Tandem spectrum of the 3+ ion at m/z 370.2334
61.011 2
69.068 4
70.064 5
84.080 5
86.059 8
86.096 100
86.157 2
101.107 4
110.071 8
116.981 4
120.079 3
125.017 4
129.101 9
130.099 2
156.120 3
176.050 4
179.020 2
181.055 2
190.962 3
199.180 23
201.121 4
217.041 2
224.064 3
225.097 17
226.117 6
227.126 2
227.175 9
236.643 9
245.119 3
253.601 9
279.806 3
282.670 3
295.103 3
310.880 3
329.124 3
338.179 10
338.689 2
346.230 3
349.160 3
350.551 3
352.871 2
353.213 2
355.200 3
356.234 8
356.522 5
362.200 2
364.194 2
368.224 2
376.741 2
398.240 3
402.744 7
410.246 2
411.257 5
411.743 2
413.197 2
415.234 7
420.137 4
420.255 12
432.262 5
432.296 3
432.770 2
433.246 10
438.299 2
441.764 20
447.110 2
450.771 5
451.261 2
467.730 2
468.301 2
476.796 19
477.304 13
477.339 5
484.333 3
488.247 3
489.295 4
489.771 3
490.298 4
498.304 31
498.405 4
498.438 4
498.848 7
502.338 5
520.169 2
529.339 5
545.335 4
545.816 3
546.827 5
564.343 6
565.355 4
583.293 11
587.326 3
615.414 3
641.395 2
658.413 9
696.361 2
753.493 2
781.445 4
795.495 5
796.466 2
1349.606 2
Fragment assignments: y3 +KNK(carb) = 432.262; y4 +I = 545.335; y5 +L = 658.413; y6 +H = 795.495; y6^2+ = 398.240; y7^2+ +S = 441.764; y8^2+ +L = 498.304; b2 +IL = 227.175; b4 +SH = 451.261; b5 +L = 564.343; y3-NH3 = 415.234; y5-NH3 = 641.395; y7-NH3^2+ = 433.246; y8-H2O^2+ = 489.295; a2 = 199.180; int(LS) = 201.121; int(SH) = 225.097; int(LSH) = 338.179; immonium K-NH3 = 84.080; immonium L/I = 86.096; immonium K = 101.107; immonium H = 110.071
ID: ILSHLIKNK(carb) - 50%; or ILSHLIK(carb)NK - 35%
Localization is not certain.
Measured neutral mass: 1107.678 Da

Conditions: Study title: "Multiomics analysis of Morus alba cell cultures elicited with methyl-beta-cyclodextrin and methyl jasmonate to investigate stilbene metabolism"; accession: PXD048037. Sample organism: Morus alba. Recorded for this sample: material: suspension culture cells; extract: total protein, phenol extraction, tryptic digest. Protein digestion was performed with trypsin. The instrument was 6550 iFunnel Q-TOF LC/MS, and the fragmentation method was CID.